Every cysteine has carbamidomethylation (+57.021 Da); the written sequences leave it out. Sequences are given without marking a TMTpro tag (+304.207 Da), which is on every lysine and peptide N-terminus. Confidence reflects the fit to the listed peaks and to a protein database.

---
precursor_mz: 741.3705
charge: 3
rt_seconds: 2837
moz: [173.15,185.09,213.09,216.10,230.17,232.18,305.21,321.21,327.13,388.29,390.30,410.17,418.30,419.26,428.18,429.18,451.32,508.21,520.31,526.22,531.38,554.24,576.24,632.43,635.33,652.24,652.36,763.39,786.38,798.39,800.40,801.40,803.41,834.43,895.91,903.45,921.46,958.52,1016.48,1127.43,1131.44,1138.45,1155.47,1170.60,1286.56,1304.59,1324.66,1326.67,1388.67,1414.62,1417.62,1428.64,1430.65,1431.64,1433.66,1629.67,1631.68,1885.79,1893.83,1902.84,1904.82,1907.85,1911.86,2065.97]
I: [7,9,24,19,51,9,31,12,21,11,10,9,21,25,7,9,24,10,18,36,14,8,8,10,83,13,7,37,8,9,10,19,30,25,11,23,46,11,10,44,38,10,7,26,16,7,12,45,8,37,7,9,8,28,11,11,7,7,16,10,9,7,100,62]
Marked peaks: 305.21 (whole tag), 419.26 (b1), 451.32 (y1), 520.31 (b2), 635.33 (b3), 763.39 (b4), 834.43 (b5), 903.45 (b6-H2O), 921.46 (b6), 1170.60 (y8), 1286.56 (b9), 1388.67 (y10)
Assignment: NTDQASMPDNTAAQK with a sodium ion in place of a proton (+21.982 Da); the site is not settled
Probability correct: 90%
Precursor neutral mass: 2221.090 Da

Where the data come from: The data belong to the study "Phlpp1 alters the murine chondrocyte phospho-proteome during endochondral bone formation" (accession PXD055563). Sample origin: Mus musculus. Recorded for this sample: material: chondrocytes; extract: total protein (unenriched); fraction: 07. Digested with trypsin. The instrument was Orbitrap Fusion Lumos.